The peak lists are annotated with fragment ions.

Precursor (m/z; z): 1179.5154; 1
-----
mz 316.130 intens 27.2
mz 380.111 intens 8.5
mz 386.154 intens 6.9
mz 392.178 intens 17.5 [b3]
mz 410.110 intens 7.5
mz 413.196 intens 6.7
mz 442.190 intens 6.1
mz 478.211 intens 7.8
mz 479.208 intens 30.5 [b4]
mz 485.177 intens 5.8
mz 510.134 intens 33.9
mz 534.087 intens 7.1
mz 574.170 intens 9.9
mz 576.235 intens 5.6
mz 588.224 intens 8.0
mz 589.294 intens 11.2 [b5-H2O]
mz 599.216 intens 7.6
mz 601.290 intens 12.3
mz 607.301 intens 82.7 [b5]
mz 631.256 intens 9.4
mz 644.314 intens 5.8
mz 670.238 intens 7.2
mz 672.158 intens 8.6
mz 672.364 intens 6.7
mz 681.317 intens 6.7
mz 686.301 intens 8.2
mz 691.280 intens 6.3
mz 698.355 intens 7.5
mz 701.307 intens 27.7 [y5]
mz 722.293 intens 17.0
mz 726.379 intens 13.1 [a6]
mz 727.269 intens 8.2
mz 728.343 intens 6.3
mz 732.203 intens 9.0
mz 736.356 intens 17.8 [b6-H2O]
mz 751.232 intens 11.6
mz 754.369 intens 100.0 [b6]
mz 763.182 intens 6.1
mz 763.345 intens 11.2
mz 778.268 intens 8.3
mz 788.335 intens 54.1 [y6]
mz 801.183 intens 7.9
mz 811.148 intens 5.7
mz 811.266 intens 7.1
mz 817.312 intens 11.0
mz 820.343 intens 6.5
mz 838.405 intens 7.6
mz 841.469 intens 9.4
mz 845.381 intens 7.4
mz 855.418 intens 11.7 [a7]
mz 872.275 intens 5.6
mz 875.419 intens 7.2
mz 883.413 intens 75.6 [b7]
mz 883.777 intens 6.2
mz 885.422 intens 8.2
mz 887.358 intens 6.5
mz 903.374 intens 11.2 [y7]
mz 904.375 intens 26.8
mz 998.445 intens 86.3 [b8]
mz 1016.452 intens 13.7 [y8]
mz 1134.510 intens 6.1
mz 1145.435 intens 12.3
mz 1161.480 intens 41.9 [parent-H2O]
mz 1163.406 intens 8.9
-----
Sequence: YIDSKFEDY
Assignment confidence: 99%
Alternatives: none found
Mods: none | Monoisotopic mass: 1178.5132 Da | Precursor mass error: -4.3 ppm | Bonds covered: 8 of 8 | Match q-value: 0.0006 | Protein match: Septin-7 (SEPTIN7, Q16181) | Species: Homo sapiens | Order not fixed by the main ion series: none

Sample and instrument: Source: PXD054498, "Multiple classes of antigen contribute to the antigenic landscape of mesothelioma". Sample: Homo sapiens. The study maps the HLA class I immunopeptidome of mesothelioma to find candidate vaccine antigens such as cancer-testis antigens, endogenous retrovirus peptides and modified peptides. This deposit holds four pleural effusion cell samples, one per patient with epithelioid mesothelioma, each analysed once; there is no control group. Conditions of this sample: material: pleural effusion cells; clinical group: epithelioid malignant pleural mesothelioma; extract: HLA class I peptides (W6/32 immunoprecipitation). The peptides went into the measurement without being digested by a protease. The instrument was Bruker Daltonics timsTOF series.